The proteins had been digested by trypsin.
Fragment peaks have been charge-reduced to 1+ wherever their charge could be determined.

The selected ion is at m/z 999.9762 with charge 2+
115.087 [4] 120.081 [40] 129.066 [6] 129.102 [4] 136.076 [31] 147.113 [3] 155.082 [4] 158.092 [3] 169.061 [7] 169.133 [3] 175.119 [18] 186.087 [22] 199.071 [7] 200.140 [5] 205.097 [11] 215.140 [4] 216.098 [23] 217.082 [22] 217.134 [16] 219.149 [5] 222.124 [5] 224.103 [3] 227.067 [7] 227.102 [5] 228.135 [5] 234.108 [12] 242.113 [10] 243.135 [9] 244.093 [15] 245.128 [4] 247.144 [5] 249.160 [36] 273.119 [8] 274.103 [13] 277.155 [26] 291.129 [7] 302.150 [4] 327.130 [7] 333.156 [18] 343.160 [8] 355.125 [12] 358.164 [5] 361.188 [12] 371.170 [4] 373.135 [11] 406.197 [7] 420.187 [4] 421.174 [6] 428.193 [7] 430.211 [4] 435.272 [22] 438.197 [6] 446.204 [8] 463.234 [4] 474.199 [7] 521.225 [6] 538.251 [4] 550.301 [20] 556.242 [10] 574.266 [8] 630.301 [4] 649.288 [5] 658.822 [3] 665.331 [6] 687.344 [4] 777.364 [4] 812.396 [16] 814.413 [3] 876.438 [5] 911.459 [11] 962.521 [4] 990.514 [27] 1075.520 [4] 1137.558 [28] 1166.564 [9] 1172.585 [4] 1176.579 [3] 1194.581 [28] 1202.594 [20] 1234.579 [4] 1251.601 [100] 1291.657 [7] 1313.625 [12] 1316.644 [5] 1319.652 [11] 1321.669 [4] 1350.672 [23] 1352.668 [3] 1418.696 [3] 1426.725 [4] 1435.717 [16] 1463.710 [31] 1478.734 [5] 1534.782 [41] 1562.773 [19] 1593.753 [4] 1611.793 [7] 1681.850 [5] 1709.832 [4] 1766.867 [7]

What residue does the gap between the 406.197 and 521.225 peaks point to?
Here the gap is 115.028, a match for aspartate (D) with its residue mass of 115.027.

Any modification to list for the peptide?
No modifications to list.

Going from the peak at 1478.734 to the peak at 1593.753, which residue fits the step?
The spacing of 115.019 matches aspartate (D), whose residue mass is 115.027.

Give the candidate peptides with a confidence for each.
YLEDQVGGPEVFDDFLR (0.99)

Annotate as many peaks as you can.
1251.60 y11
120.08 Imm-F
249.16 a2
136.08 Imm-Y
1194.58 y10
1137.56 y9
277.16 b2
1350.67 y12
435.27 y3
550.30 y4
175.12 y1
812.40 y6
355.13 int EDQ-H2O
911.46 y7
373.14 int EDQ
343.16 int DQV
406.20 b3
665.33 y5
521.23 b4
358.16 int LED
1478.73 y13
649.29 b5
1593.75 y14
1234.58 y11-NH3
158.09 y1-NH3
1176.58 y10-H2O

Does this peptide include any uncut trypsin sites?
Zero.

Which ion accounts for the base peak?
Identity of m/z 1251.601: y11 - the last 11 residues (GGPEVFDDFLR), charge 1+.

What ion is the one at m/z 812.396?
m/z 812.396 is y6: the last 6 residues (FDDFLR), charge 1+.